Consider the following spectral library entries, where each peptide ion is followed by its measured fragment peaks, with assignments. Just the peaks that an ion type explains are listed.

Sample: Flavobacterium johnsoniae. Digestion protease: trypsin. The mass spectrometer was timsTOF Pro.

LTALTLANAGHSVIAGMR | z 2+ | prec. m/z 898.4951
268.166 / 4 "b3-H2O"
286.175 / 1 "b3"
363.175 / 3 "y3"
399.263 / 2 "b4"
434.218 / 2 "y4"
472.310 / 1 "a5"
482.296 / 2 "b5-H2O"
500.308 / 7 "b5"
547.306 / 1 "y5"
592.303 / 3 "y12^2+"
595.376 / 5 "b6-H2O"
613.397 / 2 "b6"
648.850 / 2 "y13^2+"
684.426 / 2 "b7"
869.514 / 4 "b9"
908.533 / 2 "b10-H2O"
927.470 / 5 "y9"
998.515 / 2 "y10"
1063.603 / 2 "b11"
1112.566 / 15 "y11"
1183.606 / 7 "y12"
1795.992 / 100 "precursor"
How sure: 99%